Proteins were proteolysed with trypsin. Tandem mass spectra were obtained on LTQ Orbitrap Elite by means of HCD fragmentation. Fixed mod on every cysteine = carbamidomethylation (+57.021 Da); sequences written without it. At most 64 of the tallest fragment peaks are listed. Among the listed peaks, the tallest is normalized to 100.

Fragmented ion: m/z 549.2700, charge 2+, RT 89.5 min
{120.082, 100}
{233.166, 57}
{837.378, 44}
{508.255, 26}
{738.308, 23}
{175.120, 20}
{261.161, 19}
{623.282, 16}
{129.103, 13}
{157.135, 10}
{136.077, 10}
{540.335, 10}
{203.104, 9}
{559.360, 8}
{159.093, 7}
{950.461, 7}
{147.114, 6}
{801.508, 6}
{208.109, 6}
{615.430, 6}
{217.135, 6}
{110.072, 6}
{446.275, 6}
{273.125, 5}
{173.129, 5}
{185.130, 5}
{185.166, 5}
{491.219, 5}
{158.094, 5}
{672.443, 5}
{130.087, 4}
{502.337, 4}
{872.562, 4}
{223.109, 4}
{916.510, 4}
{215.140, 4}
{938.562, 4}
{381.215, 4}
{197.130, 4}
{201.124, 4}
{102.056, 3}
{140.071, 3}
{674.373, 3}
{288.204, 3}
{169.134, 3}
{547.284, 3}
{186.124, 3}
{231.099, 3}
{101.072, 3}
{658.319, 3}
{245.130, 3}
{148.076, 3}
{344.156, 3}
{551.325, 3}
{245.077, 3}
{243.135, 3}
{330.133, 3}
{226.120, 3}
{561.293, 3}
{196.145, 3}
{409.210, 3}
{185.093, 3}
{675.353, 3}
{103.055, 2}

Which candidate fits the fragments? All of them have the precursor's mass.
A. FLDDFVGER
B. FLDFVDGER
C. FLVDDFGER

C, i.e. FLVDDFGER.

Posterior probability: 99%
Marked peaks: immonium E = 102.056; immonium F = 120.082; y1-NH3 = 158.094; y1 = 175.120; a2 = 233.166; b2 = 261.161; int(VDD) = 330.133; y3-NH3 = 344.156; y4 = 508.255; y5 = 623.282; y6 = 738.308; y7 = 837.378; y8 = 950.461
Another precursor seems to contribute: QPSLLLGTIR [z=2] - b2 = 226.120; y2 = 288.204; y4 = 446.275; y5 = 559.360; y6 = 672.443; y8 = 872.562